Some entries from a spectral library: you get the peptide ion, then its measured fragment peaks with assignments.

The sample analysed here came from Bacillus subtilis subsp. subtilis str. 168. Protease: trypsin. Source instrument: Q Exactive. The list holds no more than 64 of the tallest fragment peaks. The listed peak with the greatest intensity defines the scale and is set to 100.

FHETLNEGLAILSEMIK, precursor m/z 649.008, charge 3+
(101.8188,7)
(102.0552,11) (immonium E)
(110.0714,11) (immonium H)
(130.0863,9) (y1-17)
(147.1124,27) (y1)
(157.1336,46) (internal LA-28)
(185.1286,22) (internal LA)
(214.0934,10)
(217.0821,17) (internal SE)
(260.1974,13) (y2)
(285.1361,26) (b2)
(330.1641,14) (internal LSE)
(348.1198,18) (internal SEM)
(366.5792,9)
(461.2050,25) (internal LSEM)
(464.7146,9) (b8(2+))
(520.2737,15) (y4)
(607.3100,50) (y5)
(628.3096,10) (b5)
(720.3970,100) (y6)
(724.3364,10) (b6-18)
(743.3539,10)
(833.4774,35) (y7)
(847.2982,9)
(904.5154,49) (y8)
(928.4167,84) (b8)
(1112.5219,18) (b10)
Reliability: very strong, 99%

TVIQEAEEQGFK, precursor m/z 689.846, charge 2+
(101.0712,8) (immonium Q)
(109.6146,3)
(120.0809,4) (immonium F)
(129.1022,11) (y1-18)
(130.0860,3) (y1-17)
(131.1184,11)
(136.0761,5)
(138.0910,5)
(147.1131,9) (y1)
(157.0975,6)
(173.1282,100) (a2)
(185.0919,12)
(185.1645,4)
(192.0688,6)
(201.1230,73) (b2)
(211.6641,7)
(221.6044,3)
(224.0412,12)
(225.0245,10)
(225.1242,3)
(241.0809,6)
(242.1502,16) (internal IQ)
(256.1295,13)
(258.1086,4) (internal QE)
(294.1826,4) (y2)
(314.2078,5) (b3)
(351.2022,13) (y3)
(479.2604,7) (y4)
(608.3073,5) (y5)
(737.3461,9) (y6)
(808.3828,19) (y7)
(937.4302,31) (y8)
(1048.4622,19) (y9-17)
(1065.4845,18) (y9)
(1176.1404,3)
(1178.5645,16) (y10)
Reliability: very strong, 99%

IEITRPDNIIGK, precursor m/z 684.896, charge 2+
(101.0712,7)
(102.0552,6) (immonium E)
(110.0718,9)
(111.1694,5)
(112.0511,8)
(120.0810,67)
(126.0918,5)
(126.4170,5)
(129.1024,38) (y1-18)
(130.0863,21) (y1-17)
(147.1129,29) (y1)
(159.0918,12)
(169.1346,5)
(171.1130,7)
(175.1187,12)
(186.1234,16) (y2-18)
(199.1075,10)
(201.1237,13)
(204.1347,100) (y2)
(210.2492,5)
(210.2760,40)
(215.1394,17) (a2)
(219.1491,27)
(229.1186,16)
(243.1340,18) (b2)
(247.1445,21)
(270.5139,5)
(298.1784,12)
(317.2174,21) (y3)
(359.0265,6)
(646.3244,19)
(687.8284,5)
(747.3755,38)
(779.5638,5)
(785.3517,5)
(825.4320,5) (b7)
(933.4442,15)
(939.4836,25) (b8)
(940.5028,10)
(958.3992,11)
(1020.4785,11)
(1024.5718,12) (a9)
(1052.5701,35) (b9)
(1121.5300,20)
(1137.6647,6) (a10)
(1165.6470,22) (b10)
(1368.7795,25) (precursor)
Reliability: very strong, 98%

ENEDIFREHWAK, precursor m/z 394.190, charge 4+
(102.0555,32) (a1)
(110.0716,36) (immonium H)
(114.0916,5)
(120.0812,39) (immonium F)
(129.0661,12)
(129.1025,55) (y1-18)
(130.0653,22)
(130.0864,35) (y1-17)
(132.0810,9)
(136.0395,7)
(139.0504,12)
(147.1129,44) (y1)
(155.0812,5)
(159.0918,100) (immonium W)
(167.0456,4)
(170.0602,5)
(175.1195,4)
(181.0609,36)
(194.1049,7) (y3-17(2+))
(199.0717,12)
(200.1396,7) (y2-18)
(200.1762,4)
(201.1236,23) (y2-17)
(209.0559,24)
(211.5860,6)
(216.0976,6) (a2)
(218.1503,29) (y2)
(226.0825,22) (b2-18)
(227.0652,6) (b2-17)
(230.1297,4)
(233.1652,44) (internal IF-28)
(244.0930,3) (b2)
(252.0980,4)
(259.1064,5)
(261.1597,10) (internal IF)
(271.6454,6)
(281.1121,11)
(307.0575,4)
(310.1023,6)
(317.2178,5)
(324.0820,3)
(325.0653,4)
(325.1715,4) (y7(3+))
(328.1891,3)
(389.1099,10)
(404.2311,25) (y3)
(413.7189,5) (y6(2+))
(414.2059,4)
(423.2067,4) (internal REH)
(433.2194,3) (internal FRE)
(435.1155,12)
(478.2510,4) (y7-18(2+))
(542.2825,5)
(570.2801,13) (internal FREH)
(683.3560,4)
(756.3575,5)
(827.3953,7)
(956.4717,9) (y7-17)
(973.5014,49) (y7)
(983.4866,18)
(1086.5829,20) (y8)
(1184.5503,4)
(1201.6149,7) (y9)
(1312.6418,5) (y10-18)
Reliability: very strong, 99%

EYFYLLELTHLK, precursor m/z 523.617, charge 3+
(101.0714,9)
(103.0553,5)
(110.4815,3)
(120.0724,3)
(120.0811,100) (immonium F)
(129.1026,6) (y1-18)
(130.0860,5) (y1-17)
(131.0918,3)
(136.0760,66) (immonium Y)
(144.6966,4)
(147.1132,8) (y1)
(150.0588,3)
(199.1809,15)
(215.1387,4) (internal LT)
(233.1649,4)
(237.0895,6)
(247.1080,10)
(249.1604,11) (internal YL-28)
(258.9706,4)
(260.1985,4) (y2)
(261.1246,4)
(265.1179,12) (a2)
(277.1561,8) (internal YL)
(283.1449,15) (internal YF-28)
(311.1382,11) (internal YF)
(339.4987,3)
(611.3908,4) (y5)
(740.4340,11) (y6)
(853.5139,12) (y7)
(966.6103,4) (y8)
Reliability: very strong, 99%